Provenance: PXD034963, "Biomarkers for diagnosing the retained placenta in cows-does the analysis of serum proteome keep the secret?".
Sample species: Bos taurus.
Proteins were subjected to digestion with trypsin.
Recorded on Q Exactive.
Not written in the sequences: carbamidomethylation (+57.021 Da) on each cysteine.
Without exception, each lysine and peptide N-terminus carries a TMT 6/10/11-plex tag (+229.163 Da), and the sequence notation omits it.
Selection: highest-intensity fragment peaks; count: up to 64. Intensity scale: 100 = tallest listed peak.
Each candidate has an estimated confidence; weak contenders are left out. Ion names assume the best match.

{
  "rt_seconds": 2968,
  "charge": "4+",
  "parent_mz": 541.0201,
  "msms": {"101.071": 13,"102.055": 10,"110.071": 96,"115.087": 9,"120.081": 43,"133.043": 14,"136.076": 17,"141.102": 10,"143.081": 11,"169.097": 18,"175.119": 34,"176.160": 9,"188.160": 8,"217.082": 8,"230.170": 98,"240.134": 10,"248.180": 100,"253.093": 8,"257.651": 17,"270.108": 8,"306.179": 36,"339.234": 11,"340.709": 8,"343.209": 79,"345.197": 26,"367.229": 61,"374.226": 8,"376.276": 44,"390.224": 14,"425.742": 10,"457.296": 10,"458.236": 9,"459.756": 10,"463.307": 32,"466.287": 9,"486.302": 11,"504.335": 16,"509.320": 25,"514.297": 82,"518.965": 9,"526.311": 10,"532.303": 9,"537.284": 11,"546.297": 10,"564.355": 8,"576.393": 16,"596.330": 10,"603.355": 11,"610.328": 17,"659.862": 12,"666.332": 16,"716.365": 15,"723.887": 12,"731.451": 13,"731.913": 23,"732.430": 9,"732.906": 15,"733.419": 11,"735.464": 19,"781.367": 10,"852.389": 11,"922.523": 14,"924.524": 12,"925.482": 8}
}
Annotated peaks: y1+ +R (175.119) | y3+ +PA (343.209) | y4+ +D (458.236) | y6+ +AH (666.332) | y8+ +AD (852.389) | b1+ +H (367.229) | b2+ +F (514.297) | b2++ (257.651) | b3++ +P (306.179) | b5++ +PA (390.224) | b6++ +A (425.742) | a1+ (339.234) | a2+ (486.302) | int(PAA) (240.134) | immonium H (110.071) | immonium F (120.081) | intact tag (230.170)
Best match: HFPPAAATDTAADAHDPAR, near certain
Modified residues: only the fixed ones
Elemental formula: C91[13C]4H142N27[15N]O30
Theoretical neutral mass: 2160.0551 Da
Precursor mass error: -1.8 ppm
Explained intensity: 47%
Protein: Alpha-2-macroglobulin (A2M, Q7SIH1)
Location: 941-959
Species: Bos taurus
Residues whose order the peaks leave open: P4-A5, A7-A11, A12-D13, A14-H15, P17-A18